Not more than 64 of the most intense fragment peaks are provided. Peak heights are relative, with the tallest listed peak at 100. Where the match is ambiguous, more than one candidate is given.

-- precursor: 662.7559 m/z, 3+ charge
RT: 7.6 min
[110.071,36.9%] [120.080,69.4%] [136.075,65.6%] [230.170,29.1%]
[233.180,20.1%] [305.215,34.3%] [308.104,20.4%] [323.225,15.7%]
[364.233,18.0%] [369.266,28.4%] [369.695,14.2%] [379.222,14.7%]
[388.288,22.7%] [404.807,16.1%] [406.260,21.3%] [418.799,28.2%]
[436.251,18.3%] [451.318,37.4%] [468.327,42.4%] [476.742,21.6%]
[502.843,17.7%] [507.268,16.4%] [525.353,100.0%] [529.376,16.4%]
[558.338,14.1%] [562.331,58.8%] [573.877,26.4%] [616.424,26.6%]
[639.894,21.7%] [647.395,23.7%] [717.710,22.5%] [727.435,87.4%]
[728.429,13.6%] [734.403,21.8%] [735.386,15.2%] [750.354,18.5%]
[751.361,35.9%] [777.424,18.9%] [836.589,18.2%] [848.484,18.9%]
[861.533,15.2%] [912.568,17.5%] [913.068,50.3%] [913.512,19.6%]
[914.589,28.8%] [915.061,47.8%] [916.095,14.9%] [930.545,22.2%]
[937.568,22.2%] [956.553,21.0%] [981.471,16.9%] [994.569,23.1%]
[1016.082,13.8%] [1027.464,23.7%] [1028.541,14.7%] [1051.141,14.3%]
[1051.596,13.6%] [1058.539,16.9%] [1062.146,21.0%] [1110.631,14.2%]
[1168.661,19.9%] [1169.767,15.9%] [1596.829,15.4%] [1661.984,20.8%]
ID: [TMTpro]-K[TMTpro]VVNPLFEK[TMTpro]
Conf.: 99%
Modified residues: a TMTpro tag on the N-terminus, a TMTpro tag on K1 and a TMTpro tag on K9 | Theoretical neutral mass: 1985.2495 Da | Precursor error: -1.8 ppm | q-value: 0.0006 | Taxon: Homo sapiens
Peaks accounted for:
[110.071,36.9%][n/a] [120.080,69.4%][Imm-F] [136.075,65.6%][n/a] [230.170,29.1%][n/a]
[233.180,20.1%][n/a] [305.215,34.3%][tag ion] [308.104,20.4%][n/a] [323.225,15.7%][n/a]
[364.233,18.0%][n/a] [369.266,28.4%][b1^2] [369.695,14.2%][n/a] [379.222,14.7%][n/a]
[388.288,22.7%][n/a] [404.807,16.1%][n/a] [406.260,21.3%][n/a] [418.799,28.2%][b2^2]
[436.251,18.3%][n/a] [451.318,37.4%][y1] [468.327,42.4%][b3^2] [476.742,21.6%][n/a]
[502.843,17.7%][n/a] [507.268,16.4%][n/a] [525.353,100.0%][b4^2] [529.376,16.4%][n/a]
[558.338,14.1%][n/a] [562.331,58.8%][n/a] [573.877,26.4%][b5^2] [616.424,26.6%][n/a]
[639.894,21.7%][n/a] [647.395,23.7%][n/a] [717.710,22.5%][n/a] [727.435,87.4%][y3]
[728.429,13.6%][n/a] [734.403,21.8%][n/a] [735.386,15.2%][n/a] [750.354,18.5%][n/a]
[751.361,35.9%][n/a] [777.424,18.9%][n/a] [836.589,18.2%][b2] [848.484,18.9%][n/a]
[861.533,15.2%][n/a] [912.568,17.5%][n/a] [913.068,50.3%][n/a] [913.512,19.6%][n/a]
[914.589,28.8%][n/a] [915.061,47.8%][n/a] [916.095,14.9%][n/a] [930.545,22.2%][n/a]
[937.568,22.2%][y5] [956.553,21.0%][n/a] [981.471,16.9%][n/a] [994.569,23.1%][n/a]
[1016.082,13.8%][n/a] [1027.464,23.7%][n/a] [1028.541,14.7%][n/a] [1051.141,14.3%][n/a]
[1051.596,13.6%][y6] [1058.539,16.9%][n/a] [1062.146,21.0%][n/a] [1110.631,14.2%][n/a]
[1168.661,19.9%][n/a] [1169.767,15.9%][n/a] [1596.829,15.4%][n/a] [1661.984,20.8%][n/a]

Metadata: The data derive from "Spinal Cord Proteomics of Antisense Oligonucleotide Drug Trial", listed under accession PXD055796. Sample: Homo sapiens. Enzyme: trypsin. Acquisition details: instrument Orbitrap Astral, fragmentation HCD.